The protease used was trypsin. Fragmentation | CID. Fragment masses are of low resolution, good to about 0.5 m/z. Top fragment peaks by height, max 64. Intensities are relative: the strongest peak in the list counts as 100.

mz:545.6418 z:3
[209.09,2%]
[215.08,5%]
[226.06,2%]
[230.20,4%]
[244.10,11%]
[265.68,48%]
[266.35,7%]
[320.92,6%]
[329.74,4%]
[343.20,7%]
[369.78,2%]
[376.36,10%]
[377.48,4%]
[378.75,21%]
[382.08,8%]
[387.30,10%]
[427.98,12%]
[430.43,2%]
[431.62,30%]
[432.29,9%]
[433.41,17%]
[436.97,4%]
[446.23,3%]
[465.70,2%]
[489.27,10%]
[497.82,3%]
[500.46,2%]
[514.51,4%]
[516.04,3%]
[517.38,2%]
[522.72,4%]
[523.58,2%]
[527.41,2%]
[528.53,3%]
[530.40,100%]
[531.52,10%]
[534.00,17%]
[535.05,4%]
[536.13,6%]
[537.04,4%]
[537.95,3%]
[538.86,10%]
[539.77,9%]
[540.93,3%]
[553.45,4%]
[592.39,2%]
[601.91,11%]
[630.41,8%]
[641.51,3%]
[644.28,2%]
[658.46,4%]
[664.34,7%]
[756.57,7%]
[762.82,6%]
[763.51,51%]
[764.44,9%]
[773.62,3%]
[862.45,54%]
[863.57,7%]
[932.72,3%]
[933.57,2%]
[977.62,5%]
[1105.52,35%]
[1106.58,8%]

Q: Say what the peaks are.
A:
376.36,y1 +K[TMT6plex]
433.41,y2 +G
530.40,y3 +P
265.68,y3++
658.46,y4 +Q
329.74,y4++
773.62,y5 +D
387.30,y5++
436.97,y6++ +V
517.38,b3 +[TMT6plex]-ATD
664.34,b4 +F
763.51,b5 +V
862.45,b6 +V
431.62,b6++
977.62,b7 +D
1105.52,b8 +Q
553.45,b8++
601.91,b9++ +P
630.41,b10++ +G
427.98,y6-H2O++
489.27,b7++ or a3
377.48,y1 M+1
531.52,y3 M+1
764.44,b5 M+1
863.57,b6 M+1
1106.58,b8 M+1

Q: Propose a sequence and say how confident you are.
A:
  [TMT6plex]-ATDFVVDQPGK[TMT6plex] 0.99

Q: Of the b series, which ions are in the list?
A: b3, b4, b5, b6, b7, b8, b9 and b10.